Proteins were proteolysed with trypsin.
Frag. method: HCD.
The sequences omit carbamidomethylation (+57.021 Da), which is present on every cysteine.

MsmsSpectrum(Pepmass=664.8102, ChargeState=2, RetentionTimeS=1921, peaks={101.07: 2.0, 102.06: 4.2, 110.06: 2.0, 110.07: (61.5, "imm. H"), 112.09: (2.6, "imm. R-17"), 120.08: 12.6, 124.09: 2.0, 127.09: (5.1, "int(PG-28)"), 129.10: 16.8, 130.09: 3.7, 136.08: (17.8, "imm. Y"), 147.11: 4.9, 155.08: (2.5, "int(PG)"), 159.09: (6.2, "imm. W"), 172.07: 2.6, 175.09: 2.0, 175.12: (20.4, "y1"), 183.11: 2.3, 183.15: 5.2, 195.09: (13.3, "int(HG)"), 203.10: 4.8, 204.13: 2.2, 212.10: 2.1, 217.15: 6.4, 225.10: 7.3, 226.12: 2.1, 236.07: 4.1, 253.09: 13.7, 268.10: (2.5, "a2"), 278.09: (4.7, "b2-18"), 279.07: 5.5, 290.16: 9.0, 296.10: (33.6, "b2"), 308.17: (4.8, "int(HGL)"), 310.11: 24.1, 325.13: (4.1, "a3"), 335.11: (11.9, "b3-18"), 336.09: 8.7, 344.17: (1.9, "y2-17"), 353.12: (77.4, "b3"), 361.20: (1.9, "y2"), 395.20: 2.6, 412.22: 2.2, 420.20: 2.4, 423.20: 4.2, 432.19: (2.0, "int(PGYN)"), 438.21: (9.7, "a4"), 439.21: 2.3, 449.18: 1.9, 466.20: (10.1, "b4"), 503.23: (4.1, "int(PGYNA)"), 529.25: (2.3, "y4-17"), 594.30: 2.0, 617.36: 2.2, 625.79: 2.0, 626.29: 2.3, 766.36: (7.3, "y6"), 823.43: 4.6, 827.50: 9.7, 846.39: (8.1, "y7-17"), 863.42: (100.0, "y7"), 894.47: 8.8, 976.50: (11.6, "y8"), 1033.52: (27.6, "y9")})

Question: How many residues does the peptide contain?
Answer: Residues: 11.

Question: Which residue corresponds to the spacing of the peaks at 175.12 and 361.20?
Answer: Observed difference: 186.08. Matching residue: tryptophan (W). Residue mass: 186.08.

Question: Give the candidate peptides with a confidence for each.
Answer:
1) (carb)-DHGLPGYNAWR - 0.99

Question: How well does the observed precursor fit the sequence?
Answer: A theoretical m/z of 664.8102 puts the error at 0.0 ppm.